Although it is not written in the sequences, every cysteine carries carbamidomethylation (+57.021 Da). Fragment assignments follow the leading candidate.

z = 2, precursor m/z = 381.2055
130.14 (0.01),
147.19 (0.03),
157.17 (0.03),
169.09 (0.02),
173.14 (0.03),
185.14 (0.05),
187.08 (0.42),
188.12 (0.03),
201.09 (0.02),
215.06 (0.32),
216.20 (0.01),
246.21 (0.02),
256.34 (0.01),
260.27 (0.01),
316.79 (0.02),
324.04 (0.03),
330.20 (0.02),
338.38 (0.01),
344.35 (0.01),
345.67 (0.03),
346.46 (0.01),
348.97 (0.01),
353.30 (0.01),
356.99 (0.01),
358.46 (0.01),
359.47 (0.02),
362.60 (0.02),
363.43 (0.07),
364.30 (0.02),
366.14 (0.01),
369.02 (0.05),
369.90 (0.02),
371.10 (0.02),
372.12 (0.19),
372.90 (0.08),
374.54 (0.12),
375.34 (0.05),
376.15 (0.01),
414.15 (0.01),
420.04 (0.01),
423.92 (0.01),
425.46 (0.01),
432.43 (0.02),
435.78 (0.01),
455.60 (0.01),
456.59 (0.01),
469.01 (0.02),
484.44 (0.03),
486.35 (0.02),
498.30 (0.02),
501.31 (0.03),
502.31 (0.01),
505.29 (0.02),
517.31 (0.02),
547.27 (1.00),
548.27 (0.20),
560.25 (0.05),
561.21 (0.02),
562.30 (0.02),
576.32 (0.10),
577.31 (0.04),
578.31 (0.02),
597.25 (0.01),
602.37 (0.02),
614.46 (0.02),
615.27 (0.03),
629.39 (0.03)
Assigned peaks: 147.19 = y1 | 547.27 = y5 | 215.06 = b2 | 330.20 = b3 | 615.27 = b6 | 629.39 = y6-NH3 | 187.08 = a2 | 372.12 = parent-H2O^2 | 548.27 = y5 13C
Sequence: DVDSVVK 95%
Modifications: none | Elemental formula: C32H56N8O13 | Explained intensity: 61% | Cleavages seen: 3 of 6 | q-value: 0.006 | Measured neutral mass: 760.396 Da | Order not fixed by the main ion series: D1-V2, S4-V6

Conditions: The analysed material came from Magallana gigas. Sample details: material: gill mitochondria; extract: phosphoprotein-enriched mitochondrial proteins. The digestion used trypsin. MS2 resolution: low (0.5 m/z tolerance).